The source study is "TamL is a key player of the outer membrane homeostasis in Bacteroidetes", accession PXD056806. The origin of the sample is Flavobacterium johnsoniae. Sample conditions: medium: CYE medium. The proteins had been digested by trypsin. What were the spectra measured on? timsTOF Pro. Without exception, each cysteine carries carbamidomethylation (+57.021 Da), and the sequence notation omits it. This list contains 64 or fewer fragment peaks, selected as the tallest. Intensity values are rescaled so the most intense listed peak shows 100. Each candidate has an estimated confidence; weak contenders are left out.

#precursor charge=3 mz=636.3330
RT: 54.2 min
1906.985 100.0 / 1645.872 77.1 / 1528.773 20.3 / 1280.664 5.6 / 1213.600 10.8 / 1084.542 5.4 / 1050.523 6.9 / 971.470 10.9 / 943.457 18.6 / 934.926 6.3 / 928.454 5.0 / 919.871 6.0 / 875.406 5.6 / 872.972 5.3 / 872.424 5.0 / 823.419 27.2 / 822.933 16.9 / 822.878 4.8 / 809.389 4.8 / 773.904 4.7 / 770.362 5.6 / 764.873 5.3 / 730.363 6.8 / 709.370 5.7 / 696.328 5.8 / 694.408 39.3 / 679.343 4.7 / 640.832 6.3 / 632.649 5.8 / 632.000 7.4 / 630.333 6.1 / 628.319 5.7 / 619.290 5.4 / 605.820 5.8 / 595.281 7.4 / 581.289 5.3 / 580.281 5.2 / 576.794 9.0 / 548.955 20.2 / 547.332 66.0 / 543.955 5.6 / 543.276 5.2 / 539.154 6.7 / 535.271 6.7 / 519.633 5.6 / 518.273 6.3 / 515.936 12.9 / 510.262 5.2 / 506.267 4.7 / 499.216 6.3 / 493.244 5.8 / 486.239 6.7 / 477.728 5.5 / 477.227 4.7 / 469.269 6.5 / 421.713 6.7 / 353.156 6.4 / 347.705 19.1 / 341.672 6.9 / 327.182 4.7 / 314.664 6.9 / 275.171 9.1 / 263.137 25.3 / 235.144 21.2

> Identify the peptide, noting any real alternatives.
YVVQHQSEIEFPFKR, probability 0.99

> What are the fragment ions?
235.144 (a2) | 263.137 (b2) | 347.705 (y5++) | 353.156 (int(HQS)) | 421.713 (b7++) | 477.227 (b8-H2O++) | 477.728 (b8-NH3++) | 486.239 (b8++) | 515.936 (y12+++) | 547.332 (y4) | 548.955 (y13+++) | 630.333 (precursor-H2O+++) | 640.832 (y10++) | 694.408 (y5) | 709.370 (y11++) | 764.873 (y12-NH3++) | 822.933 (y13++) | 971.470 (b8) | 1084.542 (b9) | 1213.600 (b10) | 1280.664 (y10) | 1528.773 (y12-NH3) | 1906.985 (precursor)